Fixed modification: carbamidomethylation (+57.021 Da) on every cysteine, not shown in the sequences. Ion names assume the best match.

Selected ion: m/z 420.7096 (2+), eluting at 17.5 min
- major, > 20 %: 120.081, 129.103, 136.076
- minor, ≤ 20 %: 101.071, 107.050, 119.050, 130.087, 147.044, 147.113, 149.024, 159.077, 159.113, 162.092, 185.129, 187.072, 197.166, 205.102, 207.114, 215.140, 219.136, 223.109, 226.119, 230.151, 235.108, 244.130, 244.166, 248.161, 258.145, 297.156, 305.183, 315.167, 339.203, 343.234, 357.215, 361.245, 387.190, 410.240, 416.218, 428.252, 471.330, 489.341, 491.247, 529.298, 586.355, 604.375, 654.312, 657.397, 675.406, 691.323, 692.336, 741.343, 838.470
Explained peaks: y1 = 147.113 | y2 = 248.161 | y3 = 305.183 | y5 = 491.247 | y6 = 654.312 | y7 = 741.343 | y1-H2O = 129.103 | y1-NH3 = 130.087 | y2-H2O = 230.151 | y4-H2O = 416.218 | a2 = 159.113 | int. GT = 159.077 | int. GE = 187.072 | imm. Y = 136.076
Top hit: VSYGEGTK
Match probability: 0.99
Next best: none
Modifications: none
Elemental formula: C36H57N9O14
Calculated mass: 839.4025 Da
Error: +2.6 ppm
Backbone bonds with an ion: 6 of 7
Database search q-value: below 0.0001
Order taken from the database: G4-E5

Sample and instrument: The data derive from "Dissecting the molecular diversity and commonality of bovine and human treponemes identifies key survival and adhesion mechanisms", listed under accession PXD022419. Sample details: material: cell pellet. The protein sample was treated with trypsin for digestion. Which instrument? Q Exactive.